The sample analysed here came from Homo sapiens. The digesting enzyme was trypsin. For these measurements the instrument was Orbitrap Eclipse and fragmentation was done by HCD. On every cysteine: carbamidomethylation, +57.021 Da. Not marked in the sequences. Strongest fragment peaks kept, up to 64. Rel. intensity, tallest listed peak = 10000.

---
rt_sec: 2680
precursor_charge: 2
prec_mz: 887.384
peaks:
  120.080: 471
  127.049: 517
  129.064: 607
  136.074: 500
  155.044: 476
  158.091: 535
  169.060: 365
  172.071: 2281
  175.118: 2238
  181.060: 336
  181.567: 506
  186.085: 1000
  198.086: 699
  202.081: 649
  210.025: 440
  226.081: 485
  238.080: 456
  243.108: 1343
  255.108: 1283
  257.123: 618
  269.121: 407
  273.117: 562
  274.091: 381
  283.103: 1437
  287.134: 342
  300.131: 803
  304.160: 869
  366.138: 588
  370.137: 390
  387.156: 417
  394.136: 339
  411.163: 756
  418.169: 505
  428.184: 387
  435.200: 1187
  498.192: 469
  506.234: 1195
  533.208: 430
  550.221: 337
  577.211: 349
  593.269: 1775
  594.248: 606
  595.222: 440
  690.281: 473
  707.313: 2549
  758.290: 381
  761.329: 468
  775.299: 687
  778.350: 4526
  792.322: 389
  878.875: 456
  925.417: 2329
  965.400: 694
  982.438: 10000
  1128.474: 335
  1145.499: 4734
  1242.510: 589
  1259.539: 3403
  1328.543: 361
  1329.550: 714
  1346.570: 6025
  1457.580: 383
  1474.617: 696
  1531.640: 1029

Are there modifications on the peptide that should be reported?
Nope.

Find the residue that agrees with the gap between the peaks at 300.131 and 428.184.
With a residue mass of 128.059, glutamine (Q) matches the gap of 128.053.

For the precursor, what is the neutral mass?
The calculation (m/z − 1.00728) × 2 returns 1772.753 Da.

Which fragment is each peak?
175.118 = y1, 304.160 = y2, 435.200 = y3, 506.234 = y4, 593.269 = y5, 707.313 = y6, 778.350 = y7, 925.417 = y8, 982.438 = y9, 1145.499 = y10, 1259.539 = y11, 1346.570 = y12, 1474.617 = y13, 1531.640 = y14, 172.071 = b2, 243.108 = b3, 300.131 = b4, 428.184 = b5, 792.322 = b8, 158.091 = y1-NH3, 287.134 = y2-NH3, 418.169 = y3-NH3, 690.281 = y6-NH3, 761.329 = y7-NH3, 965.400 = y9-NH3, 1128.474 = y10-NH3, 1242.510 = y11-NH3, 1329.550 = y12-NH3, 155.044 = b2-NH3, 226.081 = b3-NH3, 283.103 = b4-NH3, 411.163 = b5-NH3, 498.192 = b6-NH3, 775.299 = b8-NH3, 878.875 = parent-NH3++, 129.064 = AG internal, 186.085 = NA internal, 202.081 = SN internal, 255.108 = GQS-H2O internal, 257.123 = AGQ internal, 273.117 = GQS internal, 120.080 = F immonium, 136.074 = Y immonium

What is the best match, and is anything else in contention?
GNAGQSNYGFANSAMER (prob. 99%)

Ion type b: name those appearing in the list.
b2, b3, b4, b5 and b8.

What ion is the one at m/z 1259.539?
Ion: y11. m/z: 1259.539. Corresponds to the last 11 residues (NYGFANSAMER), charge 1+.